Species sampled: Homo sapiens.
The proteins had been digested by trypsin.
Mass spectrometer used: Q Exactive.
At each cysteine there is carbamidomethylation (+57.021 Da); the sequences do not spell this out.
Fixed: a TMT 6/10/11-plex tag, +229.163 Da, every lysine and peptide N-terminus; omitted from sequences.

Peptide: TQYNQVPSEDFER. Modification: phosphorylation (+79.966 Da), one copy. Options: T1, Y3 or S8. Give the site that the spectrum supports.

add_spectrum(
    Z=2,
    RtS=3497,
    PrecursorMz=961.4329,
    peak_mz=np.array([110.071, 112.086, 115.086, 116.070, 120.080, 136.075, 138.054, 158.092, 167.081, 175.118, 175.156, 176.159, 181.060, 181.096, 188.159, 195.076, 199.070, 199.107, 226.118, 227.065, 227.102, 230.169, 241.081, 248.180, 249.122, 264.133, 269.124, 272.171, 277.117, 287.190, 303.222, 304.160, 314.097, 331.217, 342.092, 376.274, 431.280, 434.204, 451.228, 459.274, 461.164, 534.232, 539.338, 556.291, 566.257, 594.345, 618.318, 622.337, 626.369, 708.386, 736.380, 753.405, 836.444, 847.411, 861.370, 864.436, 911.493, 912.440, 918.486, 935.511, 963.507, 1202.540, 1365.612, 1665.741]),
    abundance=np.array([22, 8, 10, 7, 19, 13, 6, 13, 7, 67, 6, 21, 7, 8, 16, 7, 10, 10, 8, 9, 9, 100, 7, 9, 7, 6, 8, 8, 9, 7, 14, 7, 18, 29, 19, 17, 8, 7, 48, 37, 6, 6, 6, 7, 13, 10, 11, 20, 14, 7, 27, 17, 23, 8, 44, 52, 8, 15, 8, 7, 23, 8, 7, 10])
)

A modification at S8 accounts for b(4) at 736.380, b(5) at 864.436 and b(6) at 963.507, whereas one at Y3 does not. It is S8, and not T1, that fits b(1) at 331.217, b(2) at 459.274 and b(5) at 864.436. The modified residue is S8: TQYNQVPS[+79.9663]EDFER.

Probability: 99%
What each peak is: 175.118 (y(1)) | 304.160 (y(2)) | 451.228 (y(3)) | 566.257 (y(4)) | 331.217 (b(1)) | 459.274 (b(2)) | 622.337 (b(3)) | 736.380 (b(4)) | 864.436 (b(5)) | 963.507 (b(6)) | 158.092 (y(1)-NH3) | 434.204 (y(3)-NH3) | 861.370 (y(7)-H3PO4) | 1202.540 (y(10)-H3PO4) | 1365.612 (y(11)-H3PO4) | 847.411 (b(5)-NH3) | 303.222 (a(1)) | 431.280 (a(2)) | 594.345 (a(3)) | 708.386 (a(4)) | 836.444 (a(5)) | 935.511 (a(6)) | 912.440 (prec-H3PO4²⁺) | 249.122 (internal FE-CO) | 277.117 (internal FE) | 534.232 (internal QYNQ) | 112.086 (imm R-NH3) | 120.080 (imm F) | 136.075 (imm Y) | 230.169 (tag ion)